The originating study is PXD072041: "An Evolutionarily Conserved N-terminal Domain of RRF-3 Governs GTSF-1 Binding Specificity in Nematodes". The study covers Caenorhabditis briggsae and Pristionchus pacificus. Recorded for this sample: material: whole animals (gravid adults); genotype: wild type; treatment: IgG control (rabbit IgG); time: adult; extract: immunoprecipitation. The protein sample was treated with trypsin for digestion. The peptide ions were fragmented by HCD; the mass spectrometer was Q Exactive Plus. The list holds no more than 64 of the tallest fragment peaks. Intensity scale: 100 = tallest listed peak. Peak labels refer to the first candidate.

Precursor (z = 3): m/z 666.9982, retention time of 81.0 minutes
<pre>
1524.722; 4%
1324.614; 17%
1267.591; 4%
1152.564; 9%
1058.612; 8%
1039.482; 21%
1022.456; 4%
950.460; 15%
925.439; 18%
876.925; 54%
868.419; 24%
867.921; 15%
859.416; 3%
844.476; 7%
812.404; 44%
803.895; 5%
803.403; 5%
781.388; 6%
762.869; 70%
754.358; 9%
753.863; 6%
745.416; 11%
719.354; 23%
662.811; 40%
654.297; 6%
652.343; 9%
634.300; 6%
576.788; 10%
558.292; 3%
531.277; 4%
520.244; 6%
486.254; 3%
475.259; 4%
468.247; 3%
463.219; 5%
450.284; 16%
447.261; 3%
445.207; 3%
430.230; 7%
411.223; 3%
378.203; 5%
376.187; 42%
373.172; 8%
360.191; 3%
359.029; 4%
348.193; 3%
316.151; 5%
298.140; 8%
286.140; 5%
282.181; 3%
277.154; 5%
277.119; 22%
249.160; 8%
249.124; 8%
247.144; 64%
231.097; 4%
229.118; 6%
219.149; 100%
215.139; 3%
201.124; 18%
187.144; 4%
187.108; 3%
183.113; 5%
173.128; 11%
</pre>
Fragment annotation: 173.13 is internal SL-CO, 183.11 is internal SL-H2O, 187.11 is internal VS, 201.12 is internal SL, 219.15 is a2, 229.12 is internal EV, 247.14 is b2, 249.12 is internal FE-CO, 277.12 is internal FE, 286.14 is internal LGD, 298.14 is internal EVS-H2O, 316.15 is internal EVS, 348.19 is a3, 373.17 is internal SLGD, 376.19 is b3, 447.26 is a4, 450.28 is y3, 463.22 is y8(2+), 475.26 is b4, 520.24 is y9(2+), 576.79 is y10(2+), 634.30 is y11(2+), 652.34 is y5, 654.30 is y12-NH3(2+), 662.81 is y12(2+), 719.35 is y13(2+), 753.86 is y14-H2O(2+), 754.36 is y14-NH3(2+), 762.87 is y14(2+), 781.39 is y6, 803.40 is y15-H2O(2+), 803.90 is y15-NH3(2+), 812.40 is y15(2+), 867.92 is y16-H2O(2+), 868.42 is y7, 876.93 is y16(2+), 925.44 is y8, 950.46 is y17(2+), 1022.46 is y9-NH3, 1039.48 is y9, 1152.56 is y10, 1267.59 is y11, 1324.61 is y12, 1524.72 is y14
Sequence: VFEVSLGDLNGSESDFRK (0.99)
Neutral mass: 1997.973 Da
Residues whose order the peaks leave open: S14-D15, F16-K18
Another precursor seems to contribute: YLTLVTITPEGK [z=2] - 277.15 is b2, 378.20 is b3, 430.23 is y4, 531.28 is y5, 844.48 is y8, 1058.61 is y10